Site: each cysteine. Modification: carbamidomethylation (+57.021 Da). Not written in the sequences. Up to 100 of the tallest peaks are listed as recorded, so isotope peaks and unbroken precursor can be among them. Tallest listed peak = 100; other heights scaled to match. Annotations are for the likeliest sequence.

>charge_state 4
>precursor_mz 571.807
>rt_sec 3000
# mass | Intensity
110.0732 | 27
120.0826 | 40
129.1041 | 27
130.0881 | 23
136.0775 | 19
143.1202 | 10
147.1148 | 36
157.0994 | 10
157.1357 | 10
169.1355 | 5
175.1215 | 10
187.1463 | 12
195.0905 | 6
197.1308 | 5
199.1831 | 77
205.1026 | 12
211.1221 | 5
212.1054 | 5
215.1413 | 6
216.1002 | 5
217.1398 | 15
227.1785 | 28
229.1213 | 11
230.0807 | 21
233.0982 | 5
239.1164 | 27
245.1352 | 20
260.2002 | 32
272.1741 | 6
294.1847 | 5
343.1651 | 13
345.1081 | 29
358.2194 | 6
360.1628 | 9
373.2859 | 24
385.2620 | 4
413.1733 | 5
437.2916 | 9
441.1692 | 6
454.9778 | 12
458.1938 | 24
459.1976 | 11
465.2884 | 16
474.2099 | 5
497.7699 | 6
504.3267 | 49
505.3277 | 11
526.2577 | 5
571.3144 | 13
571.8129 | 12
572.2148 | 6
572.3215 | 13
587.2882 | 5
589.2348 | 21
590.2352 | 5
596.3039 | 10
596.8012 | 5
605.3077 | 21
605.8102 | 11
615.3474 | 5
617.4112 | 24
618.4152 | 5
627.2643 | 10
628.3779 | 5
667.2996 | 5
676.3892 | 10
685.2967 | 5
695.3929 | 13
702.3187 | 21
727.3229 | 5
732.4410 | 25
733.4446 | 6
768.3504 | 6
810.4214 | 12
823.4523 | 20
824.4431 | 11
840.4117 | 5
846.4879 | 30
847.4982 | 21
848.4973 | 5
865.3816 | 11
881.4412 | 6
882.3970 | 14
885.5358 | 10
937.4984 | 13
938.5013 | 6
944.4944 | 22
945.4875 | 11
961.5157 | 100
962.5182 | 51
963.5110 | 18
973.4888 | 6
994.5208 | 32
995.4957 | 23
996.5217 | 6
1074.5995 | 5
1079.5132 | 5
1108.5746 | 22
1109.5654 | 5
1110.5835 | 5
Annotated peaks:
- 147.11: y1 +K
- 260.20: y2 +I
- 373.29: y3 +L
- 187.15: y3^2
- 504.33: y4 +M
- 617.41: y5 +I
- 732.44: y6 +D
- 846.49: y7 +N
- 961.52: y8 +D
- 1074.60: y9 +L
- 497.77: b7^2
- 129.10: y1-H2O
- 130.09: y1-NH3
- 944.49: y8-NH3
- 571.81: parent^4
- 343.17: internal LDN
- 345.11: internal DND
- 358.22: internal IML
- 360.16: internal DIM
- 458.19: internal LDND
- 474.21: internal NDIM
- 110.07: imm(H)
- 136.08: imm(Y)
- 459.20: internal LDND+i
- 505.33: y4+i
- 618.42: y5+i
- 733.44: y6+i
- 847.50: y7+i
- 848.50: y7+2i
- 962.52: y8+i
ID: (+42.01)-RHPKYNRDTLDNDIMLIK
Estimated probability: 0.98
Formula: C99H162N30O30S
Share of listed intensity explained: 44%
Bonds covered: 10 of 17
From protein: Trypsin-3 (PRSS3, P35030)
Protein positions: 152-169
Species: Homo sapiens
Observed mass: 2283.199 Da
Residues whose order the peaks leave open: R1-R7, D8-T9

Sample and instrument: Sample species: Homo sapiens. The data were collected using HCD fragmentation.